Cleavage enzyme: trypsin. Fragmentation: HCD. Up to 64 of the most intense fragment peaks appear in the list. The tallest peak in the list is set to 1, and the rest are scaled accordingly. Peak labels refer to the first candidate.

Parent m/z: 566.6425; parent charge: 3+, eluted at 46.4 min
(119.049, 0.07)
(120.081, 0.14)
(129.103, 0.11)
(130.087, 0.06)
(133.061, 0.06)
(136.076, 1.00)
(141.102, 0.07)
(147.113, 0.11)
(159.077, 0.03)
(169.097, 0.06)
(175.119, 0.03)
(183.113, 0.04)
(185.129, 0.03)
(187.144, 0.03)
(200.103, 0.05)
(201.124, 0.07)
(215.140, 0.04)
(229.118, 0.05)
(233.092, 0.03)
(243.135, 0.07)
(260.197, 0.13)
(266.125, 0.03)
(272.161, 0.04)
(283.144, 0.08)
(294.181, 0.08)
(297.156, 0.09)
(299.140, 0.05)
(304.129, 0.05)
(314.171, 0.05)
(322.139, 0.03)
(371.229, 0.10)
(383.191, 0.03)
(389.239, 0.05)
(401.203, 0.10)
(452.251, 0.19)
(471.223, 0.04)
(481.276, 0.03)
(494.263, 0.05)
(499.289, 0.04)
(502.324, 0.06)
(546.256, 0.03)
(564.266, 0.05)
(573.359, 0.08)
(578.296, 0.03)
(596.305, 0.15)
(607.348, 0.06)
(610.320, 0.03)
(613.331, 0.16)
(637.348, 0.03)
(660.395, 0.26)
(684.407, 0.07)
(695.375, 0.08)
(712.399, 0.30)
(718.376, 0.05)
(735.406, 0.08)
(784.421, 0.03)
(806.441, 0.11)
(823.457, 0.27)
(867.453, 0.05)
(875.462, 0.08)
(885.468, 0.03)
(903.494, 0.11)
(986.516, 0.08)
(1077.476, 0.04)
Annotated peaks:
129.103 y1-H2O
130.087 y1-NH3
136.076 Y immonium
147.113 y1
159.077 int(SA)
185.129 int(AL)
215.140 int(LE-CO)
243.135 int(LE)
260.197 y2
272.161 int(SAL)
304.129 int(YSA-H2O)
314.171 int(LEA)
322.139 int(YSA)
371.229 b3
389.239 y3
401.203 int(SALE)
481.276 b5-H2O
499.289 b5
502.324 y4
573.359 y5
596.305 b6-NH3
613.331 b6
660.395 y6
684.407 a7
695.375 b7-NH3
712.399 b7
823.457 y7
875.462 b8
986.516 y8
Candidates, best first:
#1 KLEAGNVYYSALEIK: very high
Mods: none | Chemical formula: C78H124N18O24 | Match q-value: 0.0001 | Measured neutral mass: 1696.906 Da